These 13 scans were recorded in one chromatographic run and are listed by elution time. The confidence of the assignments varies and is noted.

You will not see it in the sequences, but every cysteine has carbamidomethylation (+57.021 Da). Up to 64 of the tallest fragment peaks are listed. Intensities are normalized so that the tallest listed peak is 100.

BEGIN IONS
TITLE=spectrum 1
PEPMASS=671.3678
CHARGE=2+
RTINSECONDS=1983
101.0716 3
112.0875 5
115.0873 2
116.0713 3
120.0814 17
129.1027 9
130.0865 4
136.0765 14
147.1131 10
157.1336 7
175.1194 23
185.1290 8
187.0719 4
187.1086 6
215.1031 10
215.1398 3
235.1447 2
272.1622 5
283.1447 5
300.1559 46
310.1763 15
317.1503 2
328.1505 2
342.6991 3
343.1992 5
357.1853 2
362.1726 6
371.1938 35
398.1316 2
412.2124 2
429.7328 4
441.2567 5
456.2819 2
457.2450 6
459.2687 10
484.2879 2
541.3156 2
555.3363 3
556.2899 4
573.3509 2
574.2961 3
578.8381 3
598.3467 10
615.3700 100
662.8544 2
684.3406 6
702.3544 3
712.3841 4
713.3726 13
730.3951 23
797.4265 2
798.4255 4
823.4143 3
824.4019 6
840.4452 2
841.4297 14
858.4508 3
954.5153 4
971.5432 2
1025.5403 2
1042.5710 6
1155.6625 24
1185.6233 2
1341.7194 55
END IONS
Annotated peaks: 175.1194 = y1 +R; 615.3700 = y6; 730.3951 = y7 +N[Deamidated]; 858.4508 = y8 +Q; 429.7328 = y8++; 971.5432 = y9 +I; 1042.5710 = y10 +A; 1155.6625 = y11 +I; 187.0719 = b2 +AD; 300.1559 = b3 +I; 371.1938 = b4 +A; 598.3467 = y6-NH3; 713.3726 = y7-NH3; 357.1853 = y7-NH3++; 841.4297 = y8-NH3; 954.5153 = y9-NH3; 272.1622 = a3; 343.1992 = a4; 662.8544 = parent-NH3++; 1341.7194 = parent; 157.1336 = int IA-CO; 185.1290 = int IA; 101.0716 = imm Q; 112.0875 = imm R-NH3
Candidate: ADIAIQN[Deamidated]GGGLRR - very high, 99%
Formula: C55H96N20O19
Precursor error: +3.7 ppm
Bond coverage: 7 of 12
Observed mass: 1340.721 Da

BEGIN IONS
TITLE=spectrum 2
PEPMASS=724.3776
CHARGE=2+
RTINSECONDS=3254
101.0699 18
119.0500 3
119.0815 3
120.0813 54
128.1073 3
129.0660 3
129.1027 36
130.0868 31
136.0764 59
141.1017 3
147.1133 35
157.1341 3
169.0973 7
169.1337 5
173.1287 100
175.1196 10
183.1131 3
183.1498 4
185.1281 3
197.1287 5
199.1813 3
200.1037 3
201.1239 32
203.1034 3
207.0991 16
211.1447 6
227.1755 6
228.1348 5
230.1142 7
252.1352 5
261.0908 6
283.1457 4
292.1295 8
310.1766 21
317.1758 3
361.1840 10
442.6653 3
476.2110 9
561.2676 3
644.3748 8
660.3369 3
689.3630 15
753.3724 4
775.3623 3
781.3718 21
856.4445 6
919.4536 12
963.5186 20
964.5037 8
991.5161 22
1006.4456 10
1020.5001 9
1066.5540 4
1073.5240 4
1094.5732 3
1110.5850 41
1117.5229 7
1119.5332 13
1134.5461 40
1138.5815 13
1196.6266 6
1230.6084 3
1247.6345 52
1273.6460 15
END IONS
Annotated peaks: 147.1133 = y1 +K; 310.1766 = y2 +Y; 919.4536 = y7; 1020.5001 = y8 +T; 1134.5461 = y9 +N; 1247.6345 = y10 +L; 201.1239 = b2 +TV; 781.3718 = b7; 991.5161 = b9 +PL; 1138.5815 = b10 +F; 129.1027 = y1-H2O; 130.0868 = y1-NH3; 1117.5229 = y9-NH3; 1230.6084 = y10-NH3; 183.1131 = b2-H2O; 173.1287 = a2; 753.3724 = a7; 963.5186 = a9; 1110.5850 = a10; 183.1498 = int PL-CO; 203.1034 = int TT; 211.1447 = int PL; 228.1348 = int LN; 120.0813 = imm F; 136.0764 = imm Y
Candidate: TVLNTTEPLFYK, carrying a sodium ion in place of a proton (+21.982 Da) at an undetermined site - high, 90%
From protein: Cadherin domain-containing protein (HMPREF9195_00103, A0AA87THL0)
Location: 118-129
Observed mass: 1446.741 Da

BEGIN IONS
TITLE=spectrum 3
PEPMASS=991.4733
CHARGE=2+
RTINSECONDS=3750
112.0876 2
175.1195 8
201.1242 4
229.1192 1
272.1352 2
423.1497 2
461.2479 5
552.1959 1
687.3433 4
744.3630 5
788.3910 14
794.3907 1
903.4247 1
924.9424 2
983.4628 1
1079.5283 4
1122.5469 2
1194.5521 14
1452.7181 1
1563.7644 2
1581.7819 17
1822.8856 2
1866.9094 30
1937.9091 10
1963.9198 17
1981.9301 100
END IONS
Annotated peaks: 175.1195 = y1 +R; 461.2479 = y4 +TAN; 687.3433 = y6 +PE; 788.3910 = y7 +T; 903.4247 = y8 +D; 1581.7819 = y14; 1866.9094 = y17 +IGD; 229.1192 = b2 +DI; 552.1959 = b5 +GDE[Cation:Na]; 1079.5283 = b10; 1194.5521 = b11 +D; 272.1352 = y2-NH3; 1563.7644 = y14-H2O; 201.1242 = a2; 1981.9301 = parent; 112.0876 = imm R-NH3
Candidate: DIGDESILTIDTPETANR and a sodium ion in place of a proton (+21.982 Da), position not fixed by the fragments - high, 90%
From protein: Flagellin (HMPREF9195_01236, A0AA87NQR5)
Location: 181-198
Observed mass: 1980.932 Da

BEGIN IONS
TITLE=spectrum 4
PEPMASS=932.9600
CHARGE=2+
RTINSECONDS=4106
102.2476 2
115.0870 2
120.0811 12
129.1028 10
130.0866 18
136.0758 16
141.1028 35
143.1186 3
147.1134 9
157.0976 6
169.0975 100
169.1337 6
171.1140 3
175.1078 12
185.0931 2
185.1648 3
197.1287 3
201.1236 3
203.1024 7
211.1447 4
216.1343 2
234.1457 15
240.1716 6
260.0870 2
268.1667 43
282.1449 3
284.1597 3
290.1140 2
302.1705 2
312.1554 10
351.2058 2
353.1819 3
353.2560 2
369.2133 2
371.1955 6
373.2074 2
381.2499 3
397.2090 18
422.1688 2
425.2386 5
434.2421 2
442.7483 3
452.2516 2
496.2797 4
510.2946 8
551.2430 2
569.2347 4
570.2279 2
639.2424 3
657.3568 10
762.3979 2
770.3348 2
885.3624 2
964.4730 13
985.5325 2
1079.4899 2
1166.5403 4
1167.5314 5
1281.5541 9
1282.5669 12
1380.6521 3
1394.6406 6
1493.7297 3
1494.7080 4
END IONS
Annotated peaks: 147.1134 = y1 +K; 234.1457 = y2 +S; 397.2090 = y3 +Y; 510.2946 = y4 +I; 1494.7080 = y12; 157.0976 = b2 +VG; 130.0866 = y1-NH3; 216.1343 = y2-H2O; 129.1028 = a2; 120.0811 = imm F; 136.0758 = imm Y
Candidate: VGRGDAQSYCFLIYSK selected as M+1 - moderate, 80%
Observed mass: 1863.905 Da (M+1 peak)

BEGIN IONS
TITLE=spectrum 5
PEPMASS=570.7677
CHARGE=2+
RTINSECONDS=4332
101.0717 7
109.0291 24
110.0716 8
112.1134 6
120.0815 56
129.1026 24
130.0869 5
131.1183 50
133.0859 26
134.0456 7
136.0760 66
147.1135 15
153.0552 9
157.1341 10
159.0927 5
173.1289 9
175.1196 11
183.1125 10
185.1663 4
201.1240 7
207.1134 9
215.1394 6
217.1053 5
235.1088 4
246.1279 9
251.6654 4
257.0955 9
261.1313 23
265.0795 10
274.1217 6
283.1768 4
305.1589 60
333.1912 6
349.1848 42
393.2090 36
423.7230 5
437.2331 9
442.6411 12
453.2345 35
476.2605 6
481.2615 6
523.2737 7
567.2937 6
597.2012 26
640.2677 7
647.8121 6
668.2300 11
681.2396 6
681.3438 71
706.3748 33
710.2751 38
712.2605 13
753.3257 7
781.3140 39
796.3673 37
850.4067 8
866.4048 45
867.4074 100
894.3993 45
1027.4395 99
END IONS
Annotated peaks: 134.0456 = y1 +D; 681.3438 = y6; 796.3673 = y7 +D; 867.4074 = y8 +A; 1027.4395 = y9 +C; 274.1217 = b2 +IC; 710.2751 = b6; 781.3140 = b7 +A; 894.3993 = b8 +L; 246.1279 = a2; 753.3257 = a7; 866.4048 = a8
Candidate: ICADLDALLD + a sodium ion in place of a proton (+21.982 Da) (site open) - high, 90%
From protein: CobW C-terminal domain-containing protein (HMPREF9195_02029, A0AA87TE72)
Location: 407-416
Observed mass: 1139.521 Da

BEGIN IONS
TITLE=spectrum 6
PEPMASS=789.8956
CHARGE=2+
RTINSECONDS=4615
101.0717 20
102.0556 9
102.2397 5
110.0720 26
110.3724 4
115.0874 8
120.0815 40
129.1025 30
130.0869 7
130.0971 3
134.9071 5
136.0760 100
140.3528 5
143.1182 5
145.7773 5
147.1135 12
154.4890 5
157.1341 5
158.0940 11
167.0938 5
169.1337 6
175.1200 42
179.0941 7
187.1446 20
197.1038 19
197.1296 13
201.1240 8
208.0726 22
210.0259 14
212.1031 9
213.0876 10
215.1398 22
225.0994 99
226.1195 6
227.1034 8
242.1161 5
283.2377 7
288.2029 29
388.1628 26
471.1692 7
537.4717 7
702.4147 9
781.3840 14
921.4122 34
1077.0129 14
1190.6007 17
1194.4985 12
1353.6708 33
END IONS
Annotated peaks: 175.1200 = y1 +R; 288.2029 = y2 +I; 702.4147 = y6; 1190.6007 = y10; 1353.6708 = y11 +Y; 225.0994 = b2 +SH; 388.1628 = b3 +Y; 158.0940 = y1-NH3; 197.1038 = a2; 187.1446 = int TL-CO; 197.1296 = int TL-H2O; 215.1398 = int TL; 101.0717 = imm Q; 102.0556 = imm E; 110.0720 = imm H; 136.0760 = imm Y
Candidate: SHYQTMQTLAEIR selected as M+1 - moderate, 70%
Observed mass: 1577.777 Da (M+1 peak)

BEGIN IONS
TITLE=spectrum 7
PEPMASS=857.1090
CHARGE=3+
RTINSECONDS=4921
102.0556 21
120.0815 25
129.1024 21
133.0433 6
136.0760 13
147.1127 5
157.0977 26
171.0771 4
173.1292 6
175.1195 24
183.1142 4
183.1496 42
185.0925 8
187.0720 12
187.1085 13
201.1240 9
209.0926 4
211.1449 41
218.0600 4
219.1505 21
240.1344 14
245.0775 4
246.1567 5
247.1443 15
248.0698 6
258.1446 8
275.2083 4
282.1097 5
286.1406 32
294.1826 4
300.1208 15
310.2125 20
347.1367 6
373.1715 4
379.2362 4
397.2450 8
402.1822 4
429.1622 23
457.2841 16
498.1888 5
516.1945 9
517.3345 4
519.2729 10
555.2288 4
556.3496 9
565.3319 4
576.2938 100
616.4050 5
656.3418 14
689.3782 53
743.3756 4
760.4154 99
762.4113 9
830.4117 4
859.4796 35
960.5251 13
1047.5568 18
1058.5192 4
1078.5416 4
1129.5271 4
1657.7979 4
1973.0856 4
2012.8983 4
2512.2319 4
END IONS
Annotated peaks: 147.1127 = y1 +K; 275.2083 = y2 +K; 517.3345 = y4 +LE; 616.4050 = y5 +V; 157.0977 = b2 +VG; 286.1406 = b3 +E; 129.1024 = a2; 258.1446 = a3; 102.0556 = imm E; 120.0815 = imm F; 133.0433 = imm C(cam); 136.0760 = imm Y
Candidate: VGEVSPITETGANYQCFVVLEKK selected as M+1 - moderate, 80%
Observed mass: 2568.305 Da (M+1 peak)

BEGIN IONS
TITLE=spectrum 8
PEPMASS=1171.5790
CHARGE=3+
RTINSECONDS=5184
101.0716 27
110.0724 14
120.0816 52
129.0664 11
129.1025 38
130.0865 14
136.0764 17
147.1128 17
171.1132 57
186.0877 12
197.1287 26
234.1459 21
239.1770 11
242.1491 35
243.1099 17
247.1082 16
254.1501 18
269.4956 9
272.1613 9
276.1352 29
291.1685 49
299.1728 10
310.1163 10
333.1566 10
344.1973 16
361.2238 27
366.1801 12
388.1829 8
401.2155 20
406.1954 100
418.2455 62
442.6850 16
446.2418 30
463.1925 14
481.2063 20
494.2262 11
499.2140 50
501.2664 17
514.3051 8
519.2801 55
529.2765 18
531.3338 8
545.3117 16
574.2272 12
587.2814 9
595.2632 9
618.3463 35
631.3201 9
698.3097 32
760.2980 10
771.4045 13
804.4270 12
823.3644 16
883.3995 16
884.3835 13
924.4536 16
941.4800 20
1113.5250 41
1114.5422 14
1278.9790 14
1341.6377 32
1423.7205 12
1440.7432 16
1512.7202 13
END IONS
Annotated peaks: 147.1128 = y1 +K; 234.1459 = y2 +S; 291.1685 = y3 +G; 406.1954 = y4 +N[Deamidated]; 519.2801 = y5 +L; 618.3463 = y6 +V; 804.4270 = y7 +W; 941.4800 = y8 +H; 1113.5250 = y10 +GD; 1341.6377 = y12 +LD; 171.1132 = b2 +IG; 242.1491 = b3 +A; 446.2418 = b5 +FG; 129.1025 = y1-H2O; 130.0865 = y1-NH3; 388.1829 = y4-H2O; 501.2664 = y5-H2O; 924.4536 = y8-NH3; 771.4045 = b8-H2O; 418.2455 = a5; 129.0664 = int GA; 186.0877 = int QG; 254.1501 = int GLT-H2O; 272.1613 = int GLT; 276.1352 = int GAF; 310.1163 = int GDH; 333.1566 = int GAFG; 499.2140 = int PGAGTD; 101.0716 = imm Q; 110.0724 = imm H; 120.0816 = imm F
Candidate: IGAFGLTEPGAGTDAQGQQTTAVLDGDHWVLN[Deamidated]GSK - high, 90%
Formula: C152H234N42O54
Precursor error: +8.4 ppm
Bond coverage: 13 of 34
From protein: Cyclohex-1-ene-1-carbonyl-CoA dehydrogenase (HMPREF9195_00088, A0AA87THK4)
Location: 120-154
Observed mass: 3511.715 Da

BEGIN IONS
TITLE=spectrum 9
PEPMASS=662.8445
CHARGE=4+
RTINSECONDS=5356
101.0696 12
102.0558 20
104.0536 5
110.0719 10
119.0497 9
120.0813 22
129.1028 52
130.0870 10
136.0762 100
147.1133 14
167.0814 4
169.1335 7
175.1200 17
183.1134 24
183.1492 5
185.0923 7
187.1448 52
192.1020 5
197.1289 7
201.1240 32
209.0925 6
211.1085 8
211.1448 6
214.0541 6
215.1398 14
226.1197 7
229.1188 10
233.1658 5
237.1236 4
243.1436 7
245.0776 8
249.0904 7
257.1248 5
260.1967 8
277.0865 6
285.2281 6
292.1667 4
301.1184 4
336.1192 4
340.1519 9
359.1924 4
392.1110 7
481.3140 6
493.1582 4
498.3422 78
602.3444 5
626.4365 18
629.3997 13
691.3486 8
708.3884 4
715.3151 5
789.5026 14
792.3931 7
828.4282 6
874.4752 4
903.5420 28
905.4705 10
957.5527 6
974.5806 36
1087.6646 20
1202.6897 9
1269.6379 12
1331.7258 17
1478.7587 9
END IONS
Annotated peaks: 147.1133 = y1 +K; 260.1967 = y2 +L; 187.1448 = y3++ +L; 629.3997 = y6 +GAQ; 129.1028 = y1-H2O; 130.0870 = y1-NH3; 101.0696 = imm Q; 102.0558 = imm E; 104.0536 = imm M; 120.0813 = imm F
Candidate: DGVSVAKEVELENKFENMGAQLLK - low, 60%
Observed mass: 2647.349 Da

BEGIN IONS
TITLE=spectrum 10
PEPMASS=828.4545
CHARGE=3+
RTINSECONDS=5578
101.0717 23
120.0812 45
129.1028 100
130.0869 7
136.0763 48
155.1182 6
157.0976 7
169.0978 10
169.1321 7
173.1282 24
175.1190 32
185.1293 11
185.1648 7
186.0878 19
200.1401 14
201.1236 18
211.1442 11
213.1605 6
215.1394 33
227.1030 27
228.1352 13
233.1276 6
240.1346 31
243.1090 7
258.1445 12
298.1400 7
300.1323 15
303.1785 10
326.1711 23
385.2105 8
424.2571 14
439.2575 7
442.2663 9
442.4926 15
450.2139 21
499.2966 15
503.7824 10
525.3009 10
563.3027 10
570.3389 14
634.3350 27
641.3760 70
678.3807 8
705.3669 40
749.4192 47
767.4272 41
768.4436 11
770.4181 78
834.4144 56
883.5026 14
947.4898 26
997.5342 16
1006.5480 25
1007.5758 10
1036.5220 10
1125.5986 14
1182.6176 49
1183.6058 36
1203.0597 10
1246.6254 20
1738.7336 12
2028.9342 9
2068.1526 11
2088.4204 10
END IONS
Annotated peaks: 175.1190 = y1 +R; 303.1785 = y2 +Q; 450.2139 = y3 +M[Oxidation]; 563.3027 = y4 +L; 634.3350 = y5 +A; 705.3669 = y6 +A; 834.4144 = y7 +E; 947.4898 = y8 +L; 1246.6254 = y11 +GQN; 442.2663 = b4; 767.4272 = b7 +PEV; 499.2966 = y4-CH4SO; 570.3389 = y5-CH4SO; 641.3760 = y6-CH4SO; 770.4181 = y7-CH4SO; 883.5026 = y8-CH4SO; 1125.5986 = y10-CH4SO; 1182.6176 = y11-CH4SO; 424.2571 = b4-H2O; 326.1711 = b6-NH3++; 749.4192 = b7-H2O; 1006.5480 = b10-H2O; 503.7824 = b10-H2O++; 215.1394 = a2; 240.1346 = int IGS-H2O; 258.1445 = int IGS; 298.1400 = int APE; 300.1323 = int GQN; 385.2105 = int LEAA; 439.2575 = int PEVI; 101.0717 = imm Q
Candidate: EIKAPEVIGSLVGQNLEAALM[Oxidation]QR selected as M+1 - high, 95%
Formula: C107H184N30O35S
Bond coverage: 11 of 22
From protein: Hexokinase (HMPREF9195_01356, A0AA87TEV2)
Location: 158-180
Observed mass: 2482.342 Da (M+1 peak)

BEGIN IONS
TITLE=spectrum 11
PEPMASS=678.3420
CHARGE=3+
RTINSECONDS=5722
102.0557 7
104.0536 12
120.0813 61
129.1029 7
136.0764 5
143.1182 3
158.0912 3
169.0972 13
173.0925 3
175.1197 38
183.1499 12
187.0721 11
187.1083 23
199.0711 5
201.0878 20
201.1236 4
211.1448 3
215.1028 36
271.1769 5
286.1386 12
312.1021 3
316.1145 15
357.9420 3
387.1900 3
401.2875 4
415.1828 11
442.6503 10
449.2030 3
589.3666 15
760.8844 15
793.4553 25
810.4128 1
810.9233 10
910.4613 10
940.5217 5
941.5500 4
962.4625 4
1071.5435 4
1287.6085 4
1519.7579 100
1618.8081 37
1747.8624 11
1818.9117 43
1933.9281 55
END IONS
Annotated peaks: 175.1197 = y1 +R; 401.2875 = y3 +IL; 589.3666 = y5 +ST; 793.4553 = y7 +GF; 940.5217 = y8 +F; 1519.7579 = y13; 1618.8081 = y14 +V; 1747.8624 = y15 +E; 1818.9117 = y16 +A; 1933.9281 = y17 +D; 215.1028 = b2 +VD; 286.1386 = b3 +A; 415.1828 = b4 +E; 158.0912 = y1-NH3; 271.1769 = y2-NH3; 187.1083 = a2; 387.1900 = a4; 173.0925 = int AE-CO; 183.1499 = int PL-CO; 187.0721 = int DA; 201.0878 = int AE; 201.1236 = int LS; 211.1448 = int PL; 316.1145 = int DAE; 449.2030 = int PLSE[Cation:Na]; 102.0557 = imm E; 104.0536 = imm M; 120.0813 = imm F
Candidate: VDAEVPLSEMFGFSTILR with a sodium ion in place of a proton (+21.982 Da) (unlocalised) - high, 90%
Observed mass: 2032.004 Da

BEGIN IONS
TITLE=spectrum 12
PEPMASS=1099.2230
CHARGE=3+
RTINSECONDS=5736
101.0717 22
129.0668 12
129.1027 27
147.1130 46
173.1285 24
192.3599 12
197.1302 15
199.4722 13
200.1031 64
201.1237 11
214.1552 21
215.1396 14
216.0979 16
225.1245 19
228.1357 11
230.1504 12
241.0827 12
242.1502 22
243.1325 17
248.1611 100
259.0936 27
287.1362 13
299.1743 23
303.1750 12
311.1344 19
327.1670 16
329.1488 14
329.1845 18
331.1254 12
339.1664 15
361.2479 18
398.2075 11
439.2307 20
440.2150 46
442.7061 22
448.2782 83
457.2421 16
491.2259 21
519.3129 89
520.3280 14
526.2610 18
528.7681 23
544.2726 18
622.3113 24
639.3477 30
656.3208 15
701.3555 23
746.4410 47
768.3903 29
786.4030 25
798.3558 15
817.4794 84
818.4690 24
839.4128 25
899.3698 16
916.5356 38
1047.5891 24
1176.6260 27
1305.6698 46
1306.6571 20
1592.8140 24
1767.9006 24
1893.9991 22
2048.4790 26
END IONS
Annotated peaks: 147.1130 = y1 +K; 248.1611 = y2 +T; 361.2479 = y3 +I; 448.2782 = y4 +S; 519.3129 = y5 +A; 746.4410 = y7 +NI; 817.4794 = y8 +A; 916.5356 = y9 +V; 1047.5891 = y10 +M; 1176.6260 = y11 +Q[Deamidated]; 1305.6698 = y12 +E; 1592.8140 = y15 +SSI; 242.1502 = b2 +QL; 457.2421 = b4 +NT; 544.2726 = b5 +S; 786.4030 = b7 +IE; 129.1027 = y1-H2O; 230.1504 = y2-H2O; 225.1245 = b2-NH3; 339.1664 = b3-NH3; 439.2307 = b4-H2O; 440.2150 = b4-NH3; 526.2610 = b5-H2O; 639.3477 = b6-H2O; 768.3903 = b7-H2O; 101.0717 = a1; 214.1552 = a2; 173.1285 = int SI-CO; 197.1302 = int IT-H2O; 200.1031 = int AQ; 201.1237 = int SI; 215.1396 = int IT; 216.0979 = int NT; 228.1357 = int LN; 241.0827 = int EQ[Deamidated]-H2O; 243.1325 = int IE; 259.0936 = int EQ[Deamidated]; 287.1362 = int QAS; 299.1743 = int VAQ; 311.1344 = int EAQ-H2O; 329.1488 = int EAQ; 329.1845 = int LNT
Candidate: QLNTSIEAQASSVAQSSSSIEQ[Deamidated]MVANIASITK selected as M+1 - high, 90%
Formula: C136H232N38O54S
Bond coverage: 16 of 31
From protein: Methyl-accepting chemotaxis protein (HMPREF9195_00325, A0AA87NN47)
Location: 465-496
Observed mass: 3294.647 Da (M+1 peak)

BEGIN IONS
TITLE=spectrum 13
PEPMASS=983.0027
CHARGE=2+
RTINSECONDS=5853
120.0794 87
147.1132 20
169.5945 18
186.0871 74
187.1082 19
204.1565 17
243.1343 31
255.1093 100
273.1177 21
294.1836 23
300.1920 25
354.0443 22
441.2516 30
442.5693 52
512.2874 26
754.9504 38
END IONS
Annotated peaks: 147.1132 = y1 +K; 294.1836 = y2 +F; 441.2516 = y3 +F; 512.2874 = y4 +A; 186.0871 = b2 +GQ; 273.1177 = b3 +S; 255.1093 = b3-H2O; 187.1082 = int SV; 243.1343 = int LE; 300.1920 = int SVL; 120.0794 = imm F
Candidate: GQSVLEIADFYTQAFFK selected as M+1 - high, 90%
Formula: C93H134N20O27
Bond coverage: 6 of 16
From protein: Cysteine--tRNA ligase (cysS, A0AA87TGE6)
Location: 93-109
Observed mass: 1963.991 Da (M+1 peak)

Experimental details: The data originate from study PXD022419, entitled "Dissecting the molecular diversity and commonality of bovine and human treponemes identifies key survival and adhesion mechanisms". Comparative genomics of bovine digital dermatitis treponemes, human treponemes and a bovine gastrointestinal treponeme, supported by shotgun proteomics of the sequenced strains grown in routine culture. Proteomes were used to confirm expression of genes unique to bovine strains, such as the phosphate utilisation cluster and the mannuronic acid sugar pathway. Sample details: organism: Treponema sp. T19; material: cell pellet. The proteins had been digested by trypsin. These spectra were measured on Q Exactive.